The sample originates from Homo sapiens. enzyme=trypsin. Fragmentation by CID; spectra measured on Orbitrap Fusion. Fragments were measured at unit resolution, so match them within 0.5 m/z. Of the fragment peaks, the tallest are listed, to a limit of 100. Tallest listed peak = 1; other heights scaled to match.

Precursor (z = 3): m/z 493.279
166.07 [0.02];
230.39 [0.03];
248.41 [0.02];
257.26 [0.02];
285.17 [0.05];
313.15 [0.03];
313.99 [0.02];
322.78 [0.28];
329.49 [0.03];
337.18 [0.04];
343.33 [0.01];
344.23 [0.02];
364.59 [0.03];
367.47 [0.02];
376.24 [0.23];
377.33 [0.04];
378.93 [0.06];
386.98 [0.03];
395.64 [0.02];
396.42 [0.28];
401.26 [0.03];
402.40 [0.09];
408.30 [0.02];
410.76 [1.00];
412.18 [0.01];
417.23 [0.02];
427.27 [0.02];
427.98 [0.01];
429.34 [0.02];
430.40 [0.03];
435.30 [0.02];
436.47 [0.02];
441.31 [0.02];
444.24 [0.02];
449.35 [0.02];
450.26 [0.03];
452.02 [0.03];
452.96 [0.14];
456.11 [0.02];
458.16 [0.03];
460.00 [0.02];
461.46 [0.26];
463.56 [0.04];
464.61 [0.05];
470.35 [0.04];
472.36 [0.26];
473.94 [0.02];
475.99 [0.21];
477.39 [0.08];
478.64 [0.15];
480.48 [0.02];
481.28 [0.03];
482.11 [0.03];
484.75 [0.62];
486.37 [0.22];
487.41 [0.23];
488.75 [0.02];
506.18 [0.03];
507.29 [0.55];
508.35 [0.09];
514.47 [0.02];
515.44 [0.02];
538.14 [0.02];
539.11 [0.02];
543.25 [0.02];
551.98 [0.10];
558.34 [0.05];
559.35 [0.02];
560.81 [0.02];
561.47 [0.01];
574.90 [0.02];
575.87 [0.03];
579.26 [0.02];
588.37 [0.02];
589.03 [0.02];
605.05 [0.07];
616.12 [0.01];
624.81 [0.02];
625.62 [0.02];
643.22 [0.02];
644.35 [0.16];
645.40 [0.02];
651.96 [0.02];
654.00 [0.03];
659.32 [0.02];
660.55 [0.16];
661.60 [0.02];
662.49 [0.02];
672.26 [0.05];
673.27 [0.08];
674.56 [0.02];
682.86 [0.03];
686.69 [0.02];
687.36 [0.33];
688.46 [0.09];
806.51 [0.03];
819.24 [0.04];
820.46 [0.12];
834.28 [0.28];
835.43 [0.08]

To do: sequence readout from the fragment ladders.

Precursor neutral mass is 1476.815 Da (m/z 493.279, charge state 3+).

Reading the y ions from the C-terminus, with water plus a proton (19.018) as the start:
y1 376.24: +357.22 = K(+229.16)
y2 507.29: +131.05 = M
y3 644.35: +137.06 = H
Step from the final y ion to the whole peptide (MH+): 833.47 = a gap, left open

b series, N-terminal residue first, counted from a proton (1.007):
b2 430.40: +429.39 = a gap that could be A + E, or L/I + S, or T + V, after taking off the terminal +229.16
b3 558.34: +127.94 = Q
b4 687.36: +129.02 = E

Between the cleavages of b 687.36 and y 644.35, by the precursor mass: 147.12 = F

Together the steps give [429.39]QEFHMK[+229.1629], with each open stretch written as its mass.

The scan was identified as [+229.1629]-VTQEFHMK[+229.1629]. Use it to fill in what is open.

Gap 429.39 -> [+229.1629]-VT (429.279)
Calculated mass 1476.816 Da; observed 1476.815 Da.

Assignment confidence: almost certain, 99%
Fragment assignments: 507.29 is y2, 687.36 is b4, 322.78 is y3^2, 396.42 is y4^2, 376.24 is y1, 487.41 is prec-18^3, 486.37 is b6^2, 644.35 is y3, 551.98 is b7^2, 688.46 is b4 isotope, 508.35 is y2 isotope, 477.39 is b6-18^2, 558.34 is b3, 377.33 is y1 isotope, 430.40 is b2, 559.35 is b3 isotope, 645.40 is y3 isotope